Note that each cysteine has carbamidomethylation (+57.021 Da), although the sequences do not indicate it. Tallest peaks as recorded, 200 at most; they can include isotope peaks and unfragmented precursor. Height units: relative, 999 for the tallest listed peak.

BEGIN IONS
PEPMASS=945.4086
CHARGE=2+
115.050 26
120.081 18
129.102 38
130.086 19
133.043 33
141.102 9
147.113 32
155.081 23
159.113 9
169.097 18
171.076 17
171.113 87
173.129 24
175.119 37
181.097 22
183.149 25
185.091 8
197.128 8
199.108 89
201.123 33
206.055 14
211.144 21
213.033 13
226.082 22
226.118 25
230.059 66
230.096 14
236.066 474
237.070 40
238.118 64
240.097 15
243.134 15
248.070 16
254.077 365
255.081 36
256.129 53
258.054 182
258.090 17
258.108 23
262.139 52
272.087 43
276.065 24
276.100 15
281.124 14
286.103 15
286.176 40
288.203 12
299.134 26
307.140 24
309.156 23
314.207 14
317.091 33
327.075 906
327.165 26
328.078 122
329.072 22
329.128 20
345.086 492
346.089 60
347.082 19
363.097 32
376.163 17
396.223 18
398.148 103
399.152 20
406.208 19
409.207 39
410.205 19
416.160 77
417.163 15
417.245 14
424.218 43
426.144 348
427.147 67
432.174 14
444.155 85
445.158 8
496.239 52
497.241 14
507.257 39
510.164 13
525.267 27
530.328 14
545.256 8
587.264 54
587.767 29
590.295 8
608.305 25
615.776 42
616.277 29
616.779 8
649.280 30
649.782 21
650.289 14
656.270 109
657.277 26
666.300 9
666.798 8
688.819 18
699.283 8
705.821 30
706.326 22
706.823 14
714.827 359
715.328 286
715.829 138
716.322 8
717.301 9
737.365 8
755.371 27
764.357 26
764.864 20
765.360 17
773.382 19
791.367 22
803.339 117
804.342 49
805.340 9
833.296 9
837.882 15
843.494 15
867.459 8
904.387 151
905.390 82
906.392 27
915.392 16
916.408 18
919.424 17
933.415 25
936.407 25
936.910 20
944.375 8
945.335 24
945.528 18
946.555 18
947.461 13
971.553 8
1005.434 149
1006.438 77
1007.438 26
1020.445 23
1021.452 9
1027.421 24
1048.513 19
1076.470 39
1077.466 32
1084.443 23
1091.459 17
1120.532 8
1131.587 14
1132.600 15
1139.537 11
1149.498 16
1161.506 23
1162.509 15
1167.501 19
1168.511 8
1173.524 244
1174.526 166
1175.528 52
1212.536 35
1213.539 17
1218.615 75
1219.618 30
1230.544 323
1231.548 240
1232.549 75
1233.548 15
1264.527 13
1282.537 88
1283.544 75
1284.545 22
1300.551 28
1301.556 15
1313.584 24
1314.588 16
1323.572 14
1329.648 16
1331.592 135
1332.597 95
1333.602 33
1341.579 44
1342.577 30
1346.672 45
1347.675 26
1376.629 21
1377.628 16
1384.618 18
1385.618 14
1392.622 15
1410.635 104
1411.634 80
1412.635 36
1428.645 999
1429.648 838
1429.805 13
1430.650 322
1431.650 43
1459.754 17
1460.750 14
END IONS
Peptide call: (fo)-SCSVPTGPATTFCSFDK
Reliability: 55%
Other candidates: S(fo)CSVPTGPATTFCSFDK, 15%; SCS(fo)VPTGPATTFCSFDK, 15%
Source protein: Keratin-associated protein 3-1 (KRTAP3-1, Q9BYR8) | Organism: Homo sapiens
Fragment assignments, assuming the first:
m/z 120.081: imm F
m/z 129.102: y1-H2O+
m/z 130.086: y1-NH3+
m/z 133.043: imm C(cam)
m/z 141.102: internal PA-CO
m/z 147.113: y1+
m/z 155.081: internal GP
m/z 169.097: internal PA
m/z 171.113: internal PT-CO
m/z 181.097: internal PT-H2O
m/z 197.128: internal VP
m/z 199.108: internal PT
m/z 226.118: internal GPA
m/z 238.118: internal PTG-H2O
m/z 248.070: a2+
m/z 256.129: internal PTG
m/z 258.054: b2-H2O+
m/z 262.139: y2+
m/z 276.065: b2+
m/z 327.165: internal TGPA
m/z 345.086: b3-H2O+
m/z 346.089: b3-H2O+ M+1
m/z 363.097: b3+
m/z 409.207: y3+
m/z 424.218: internal PTGPA
m/z 444.155: b4-H2O+
m/z 445.158: b4-H2O+ M+1
m/z 496.239: y4+
m/z 497.241: y4+ M+1
m/z 510.164: internal CSFD
m/z 525.267: internal PTGPAT
m/z 587.264: y10++
m/z 587.767: y10++ M+1
m/z 615.776: y11++
m/z 616.277: y11++ M+1
m/z 616.779: y11++ M+2
m/z 656.270: y5+
m/z 657.277: y5+ M+1
m/z 666.300: y12++
m/z 666.798: y12++ M+1
m/z 705.821: y13-H2O++
m/z 706.326: y13-H2O++ M+1
m/z 706.823: y13-H2O++ M+2
m/z 714.827: y13++
m/z 715.328: y13++ M+1
m/z 715.829: y13++ M+2
m/z 764.357: y14++
m/z 764.864: y14++ M+1
m/z 765.360: y14++ M+2
m/z 803.339: y6+
m/z 804.342: y6+ M+1
m/z 805.340: y6+ M+2
m/z 904.387: y7+
m/z 905.390: y7+ M+1
m/z 906.392: y7+ M+2
m/z 936.407: prec-H2O++
m/z 936.910: prec-H2O++ M+1
m/z 1005.434: y8+
m/z 1006.438: y8+ M+1
m/z 1007.438: y8+ M+2
m/z 1076.470: y9+
m/z 1077.466: y9+ M+1
m/z 1173.524: y10+
m/z 1174.526: y10+ M+1
m/z 1175.528: y10+ M+2
m/z 1212.536: y11-H2O+
m/z 1213.539: y11-H2O+ M+1
m/z 1230.544: y11+
m/z 1231.548: y11+ M+1
m/z 1232.549: y11+ M+2
m/z 1233.548: y11+ M+3
m/z 1313.584: y12-H2O+
m/z 1314.588: y12-H2O+ M+1
m/z 1331.592: y12+
m/z 1332.597: y12+ M+1
m/z 1333.602: y12+ M+2
m/z 1410.635: y13-H2O+
m/z 1411.634: y13-H2O+ M+1
m/z 1412.635: y13-H2O+ M+2
m/z 1428.645: y13+
m/z 1429.648: y13+ M+1
m/z 1430.650: y13+ M+2
m/z 1431.650: y13+ M+3

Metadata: Sample species: Homo sapiens. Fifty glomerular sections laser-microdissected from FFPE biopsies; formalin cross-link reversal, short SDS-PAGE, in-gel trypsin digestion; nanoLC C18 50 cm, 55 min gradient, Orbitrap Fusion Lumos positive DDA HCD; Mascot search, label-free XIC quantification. Sample conditions: material: laser-microdissected glomeruli from FFPE kidney allograft biopsy. The peptides result from digestion with trypsin. Tandem mass spectra were obtained on Orbitrap Fusion Lumos.